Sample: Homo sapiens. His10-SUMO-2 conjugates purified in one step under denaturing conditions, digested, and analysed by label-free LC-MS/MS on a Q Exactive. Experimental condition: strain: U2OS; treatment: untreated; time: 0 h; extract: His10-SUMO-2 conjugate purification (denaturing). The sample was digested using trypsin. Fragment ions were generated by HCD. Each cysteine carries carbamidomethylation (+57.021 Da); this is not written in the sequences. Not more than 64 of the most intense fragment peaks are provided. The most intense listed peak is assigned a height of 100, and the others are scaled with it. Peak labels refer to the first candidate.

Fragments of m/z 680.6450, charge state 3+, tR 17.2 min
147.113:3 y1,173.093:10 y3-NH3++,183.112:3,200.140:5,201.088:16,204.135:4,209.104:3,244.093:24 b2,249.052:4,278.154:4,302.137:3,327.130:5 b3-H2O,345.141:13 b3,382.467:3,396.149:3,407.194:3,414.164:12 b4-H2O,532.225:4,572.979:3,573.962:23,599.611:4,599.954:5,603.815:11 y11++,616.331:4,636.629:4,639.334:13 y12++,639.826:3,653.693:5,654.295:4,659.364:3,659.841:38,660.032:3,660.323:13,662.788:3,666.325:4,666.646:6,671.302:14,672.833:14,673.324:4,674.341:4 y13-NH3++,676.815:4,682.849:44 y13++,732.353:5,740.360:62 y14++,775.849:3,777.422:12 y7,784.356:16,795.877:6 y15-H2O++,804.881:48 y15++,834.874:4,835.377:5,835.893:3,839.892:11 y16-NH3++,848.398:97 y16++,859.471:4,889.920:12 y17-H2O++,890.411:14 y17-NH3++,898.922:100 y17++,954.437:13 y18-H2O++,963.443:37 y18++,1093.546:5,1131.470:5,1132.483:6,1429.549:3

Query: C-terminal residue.
The residue is lysine (K).

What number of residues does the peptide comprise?
It has 19 residues.

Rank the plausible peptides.
(+43.01)-AETSEDSASRGETTGRSQK
Match confidence: 99%

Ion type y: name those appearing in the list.
y1, y7, y11, y12, y13, y14, y15, y16, y17 and y18.

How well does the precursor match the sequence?
Taking 680.6457 as the calculated m/z, the error equals -1.0 ppm.